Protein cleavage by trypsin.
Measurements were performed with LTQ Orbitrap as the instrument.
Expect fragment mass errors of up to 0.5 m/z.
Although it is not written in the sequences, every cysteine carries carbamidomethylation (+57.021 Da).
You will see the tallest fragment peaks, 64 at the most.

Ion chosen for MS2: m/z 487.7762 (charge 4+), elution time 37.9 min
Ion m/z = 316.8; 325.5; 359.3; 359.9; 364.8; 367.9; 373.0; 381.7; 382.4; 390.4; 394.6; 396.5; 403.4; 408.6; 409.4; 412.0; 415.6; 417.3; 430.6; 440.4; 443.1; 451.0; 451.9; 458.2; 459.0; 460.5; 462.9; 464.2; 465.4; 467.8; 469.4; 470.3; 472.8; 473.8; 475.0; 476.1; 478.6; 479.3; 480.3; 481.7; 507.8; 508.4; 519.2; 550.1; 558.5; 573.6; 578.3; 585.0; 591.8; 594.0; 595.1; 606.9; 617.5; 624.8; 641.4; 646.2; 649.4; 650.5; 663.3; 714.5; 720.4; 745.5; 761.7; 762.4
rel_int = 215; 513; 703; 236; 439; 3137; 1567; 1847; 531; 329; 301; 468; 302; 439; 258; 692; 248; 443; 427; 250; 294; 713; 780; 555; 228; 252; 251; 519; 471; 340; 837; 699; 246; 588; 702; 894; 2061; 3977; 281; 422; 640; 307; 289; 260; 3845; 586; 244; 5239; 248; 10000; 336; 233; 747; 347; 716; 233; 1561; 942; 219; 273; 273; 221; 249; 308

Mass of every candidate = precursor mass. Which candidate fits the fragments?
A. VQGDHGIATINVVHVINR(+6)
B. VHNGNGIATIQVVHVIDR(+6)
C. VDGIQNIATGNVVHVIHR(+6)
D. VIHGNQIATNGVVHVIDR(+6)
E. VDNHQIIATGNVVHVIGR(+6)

Chosen: D (VIHGNQIATNGVVHVIDR(+6)).

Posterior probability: 99%
What each peak is: 594.0: y11^2+, 585.0: y11-H2O^2+, 558.5: y10^2+, 381.7: b7^2+, 649.4: b6